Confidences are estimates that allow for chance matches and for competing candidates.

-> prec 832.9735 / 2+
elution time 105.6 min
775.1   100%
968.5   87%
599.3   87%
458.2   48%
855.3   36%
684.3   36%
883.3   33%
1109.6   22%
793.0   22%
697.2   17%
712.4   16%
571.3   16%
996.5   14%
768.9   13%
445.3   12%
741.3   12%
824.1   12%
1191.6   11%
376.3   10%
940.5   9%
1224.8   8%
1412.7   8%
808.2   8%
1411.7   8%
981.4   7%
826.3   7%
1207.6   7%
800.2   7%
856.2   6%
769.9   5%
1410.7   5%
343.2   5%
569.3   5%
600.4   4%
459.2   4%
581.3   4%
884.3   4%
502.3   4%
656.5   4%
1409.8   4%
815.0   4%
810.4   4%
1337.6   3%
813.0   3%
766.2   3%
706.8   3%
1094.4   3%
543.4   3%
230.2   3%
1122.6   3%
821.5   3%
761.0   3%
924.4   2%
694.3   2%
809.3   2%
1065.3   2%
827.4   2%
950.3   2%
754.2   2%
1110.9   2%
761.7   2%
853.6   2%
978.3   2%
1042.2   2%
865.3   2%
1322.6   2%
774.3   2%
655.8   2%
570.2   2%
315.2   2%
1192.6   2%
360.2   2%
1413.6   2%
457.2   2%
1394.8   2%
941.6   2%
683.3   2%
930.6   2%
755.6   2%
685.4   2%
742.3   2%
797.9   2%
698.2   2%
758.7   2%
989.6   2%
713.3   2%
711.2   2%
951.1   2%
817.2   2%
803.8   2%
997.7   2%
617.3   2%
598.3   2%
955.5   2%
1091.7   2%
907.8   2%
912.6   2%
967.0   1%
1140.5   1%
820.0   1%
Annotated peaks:
315.2  a_1
343.2  b_1
376.3  y_1
445.3  y_2-H3PO4
458.2  b_2
459.2  b_2 iso1
502.3  y_3-H3PO4
571.3  b_3
599.3  y_4-H3PO4
684.3  b_4
685.4  b_4 iso1
697.2  y_4
698.2  y_4 iso1
712.4  y_5-H3PO4
713.3  y_5-H3PO4 iso1
741.3  b_5
742.3  b_5 iso1
810.4  y_5
824.1  precursor-H2O++
826.3  y_6-H3PO4
855.3  b_6
856.2  b_6 iso1
883.3  y_7-H3PO4
884.3  y_7-H3PO4 iso1
924.4  y_6
940.5  a_7
968.5  b_7
981.4  y_7
996.5  y_8-H3PO4
997.7  y_8-H3PO4 iso1
1094.4  y_8
1109.6  y_9-H3PO4
1122.6  b_9
1191.6  b_10-H3PO4
1192.6  b_10-H3PO4 iso1
1207.6  y_9
1224.8  y_10-H3PO4
1322.6  y_10
Peptide call: (tmt)-LDLLGNLPGS(ph)K(tmt) [near certain]
PTMs: a TMT 6/10/11-plex tag on the N-terminus, phosphorylation on S10 and a TMT 6/10/11-plex tag on K11
Molecular formula: C66[13C]8H128N15[15N]2O23P
Calculated monoisotopic mass: 1663.9316 Da
Error: +0.5 ppm
Share of listed intensity explained: 65%
Bonds covered: 9 of 10
Protein match: Proliferation marker protein Ki-67 (MKI67, P46013)
Species: Homo sapiens
Residues the ladder does not order: P8-G9

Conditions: Species of origin: Homo sapiens. Protein digestion was performed with trypsin. Run on Orbitrap Fusion Lumos, fragmented with CID. Fragments were measured at unit resolution, so match them within 0.5 m/z.